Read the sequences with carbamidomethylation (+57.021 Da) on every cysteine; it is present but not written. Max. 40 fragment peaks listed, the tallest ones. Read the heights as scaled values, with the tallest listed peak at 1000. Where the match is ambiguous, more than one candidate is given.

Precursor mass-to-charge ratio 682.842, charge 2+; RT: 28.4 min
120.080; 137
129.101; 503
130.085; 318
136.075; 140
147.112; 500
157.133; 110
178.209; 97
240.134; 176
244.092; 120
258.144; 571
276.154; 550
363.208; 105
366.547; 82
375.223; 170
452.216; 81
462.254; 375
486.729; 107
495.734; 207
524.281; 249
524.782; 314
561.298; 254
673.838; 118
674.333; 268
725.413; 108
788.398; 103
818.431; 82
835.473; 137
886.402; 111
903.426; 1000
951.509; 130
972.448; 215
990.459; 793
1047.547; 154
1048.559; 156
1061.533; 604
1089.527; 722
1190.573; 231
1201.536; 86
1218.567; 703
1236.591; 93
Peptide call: NEFRGALDSVEK
Estimated confidence: 99%
Runners-up: none found
Modifications: none; Formula: C58H93N17O21; Calculated monoisotopic mass: 1363.6732 Da; Explained intensity: 81%; Backbone bonds with an ion: 6 of 11; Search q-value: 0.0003; Protein's organism: Flavobacterium johnsoniae; Residues the ladder does not order: N1-E2, F3-L7
Fragment assignments:
120.080; 137 F immonium
129.101; 503 y1-H2O
130.085; 318 y1-NH3
136.075; 140 ?
147.112; 500 y1
157.133; 110 ?
178.209; 97 ?
240.134; 176 ?
244.092; 120 b2
258.144; 571 y2-H2O
276.154; 550 y2
363.208; 105 ?
366.547; 82 ?
375.223; 170 y3
452.216; 81 b8++
462.254; 375 y4
486.729; 107 b9-H2O++
495.734; 207 b9++
524.281; 249 ?
524.782; 314 ?
561.298; 254 y10++
673.838; 118 precursor-H2O++
674.333; 268 precursor-NH3++
725.413; 108 ?
788.398; 103 b7
818.431; 82 ?
835.473; 137 ?
886.402; 111 b8-NH3
903.426; 1000 b8
951.509; 130 ?
972.448; 215 b9-H2O
990.459; 793 b9
1047.547; 154 ?
1048.559; 156 ?
1061.533; 604 a10
1089.527; 722 b10
1190.573; 231 a11
1201.536; 86 b11-NH3
1218.567; 703 b11
1236.591; 93 ?

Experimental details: The sample under study is from Flavobacterium johnsoniae UW101. Digestion of the proteins employed trypsin. Instrument for these spectra: Orbitrap Fusion Lumos.